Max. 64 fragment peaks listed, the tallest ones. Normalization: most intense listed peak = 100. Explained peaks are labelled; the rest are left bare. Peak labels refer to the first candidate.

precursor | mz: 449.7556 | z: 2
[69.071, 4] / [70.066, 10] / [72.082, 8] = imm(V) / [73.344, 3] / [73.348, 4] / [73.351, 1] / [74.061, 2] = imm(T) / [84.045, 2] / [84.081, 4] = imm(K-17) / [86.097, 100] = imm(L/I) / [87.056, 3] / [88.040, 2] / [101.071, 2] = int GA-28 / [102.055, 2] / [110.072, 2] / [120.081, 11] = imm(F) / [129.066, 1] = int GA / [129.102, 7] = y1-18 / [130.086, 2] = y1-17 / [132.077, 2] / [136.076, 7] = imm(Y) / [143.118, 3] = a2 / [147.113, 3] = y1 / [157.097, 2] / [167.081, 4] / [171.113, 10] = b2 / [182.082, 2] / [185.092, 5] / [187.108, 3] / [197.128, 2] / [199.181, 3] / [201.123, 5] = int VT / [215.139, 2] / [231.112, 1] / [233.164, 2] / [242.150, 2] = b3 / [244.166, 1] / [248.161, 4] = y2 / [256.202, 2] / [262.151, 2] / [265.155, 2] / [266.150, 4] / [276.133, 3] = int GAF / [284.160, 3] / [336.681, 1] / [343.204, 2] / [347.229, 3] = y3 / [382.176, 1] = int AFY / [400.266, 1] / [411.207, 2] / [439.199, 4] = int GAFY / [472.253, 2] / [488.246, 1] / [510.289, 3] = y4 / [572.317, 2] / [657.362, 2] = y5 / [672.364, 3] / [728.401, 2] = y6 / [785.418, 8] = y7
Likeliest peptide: IGAFYVTK
Certainty: firm
Chemical formula: C44H67N9O11; Theoretical neutral mass: 897.4960 Da; Mass error: +0.7 ppm; Bonds covered: 7 of 7; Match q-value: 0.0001; Protein match: Uncharacterized protein (NEMVEDRAFT_v1g218266, A7SVU4); Taxon: Nematostella vectensis; Neutral mass: 897.497 Da; Stretches of unproven order: none

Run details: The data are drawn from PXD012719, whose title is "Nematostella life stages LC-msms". organism=Nematostella vectensis. Proteins were cut into peptides with trypsin. Acquisition: HCD on Q Exactive.